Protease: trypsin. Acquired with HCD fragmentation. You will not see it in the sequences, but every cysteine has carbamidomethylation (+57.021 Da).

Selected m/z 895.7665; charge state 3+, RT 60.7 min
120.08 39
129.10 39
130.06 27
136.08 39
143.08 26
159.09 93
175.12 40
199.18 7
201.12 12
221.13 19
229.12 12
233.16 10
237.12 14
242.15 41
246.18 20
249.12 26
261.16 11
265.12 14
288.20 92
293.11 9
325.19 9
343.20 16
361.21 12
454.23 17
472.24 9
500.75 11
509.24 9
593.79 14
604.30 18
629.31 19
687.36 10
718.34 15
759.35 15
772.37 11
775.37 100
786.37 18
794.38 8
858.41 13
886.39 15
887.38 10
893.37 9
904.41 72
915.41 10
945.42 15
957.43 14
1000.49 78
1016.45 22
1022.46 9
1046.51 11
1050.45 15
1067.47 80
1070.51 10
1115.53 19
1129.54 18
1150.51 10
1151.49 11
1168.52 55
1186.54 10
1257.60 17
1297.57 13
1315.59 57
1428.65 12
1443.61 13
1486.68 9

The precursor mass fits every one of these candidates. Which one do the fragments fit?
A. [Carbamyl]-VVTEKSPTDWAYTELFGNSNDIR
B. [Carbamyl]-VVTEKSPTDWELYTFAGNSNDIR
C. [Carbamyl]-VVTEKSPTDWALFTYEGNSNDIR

Answer: C

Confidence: 99%
Fragment ions:
* 175.12 = y1
* 288.20 = y2
* 604.30 = y5
* 718.34 = y6
* 775.37 = y7
* 904.41 = y8
* 1067.47 = y9
* 1168.52 = y10
* 1315.59 = y11
* 143.08 = b1
* 242.15 = b2
* 343.20 = b3
* 472.24 = b4
* 687.36 = b6
* 1000.49 = b9
* 500.75 = b9++
* 593.79 = b10++
* 1257.60 = b11
* 629.31 = b11++
* 886.39 = y8-H2O
* 887.38 = y8-NH3
* 1050.45 = y9-NH3
* 1150.51 = y10-H2O
* 1151.49 = y10-NH3
* 1297.57 = y11-H2O
* 325.19 = b3-H2O
* 454.23 = b4-H2O
* 201.12 = int VT
* 221.13 = int FT-CO
* 229.12 = int DI
* 233.16 = int LF-CO
* 237.12 = int TY-CO
* 249.12 = int FT
* 261.16 = int LF
* 265.12 = int TY
* 293.11 = int YE
* 120.08 = immonium F
* 136.08 = immonium Y
* 159.09 = immonium W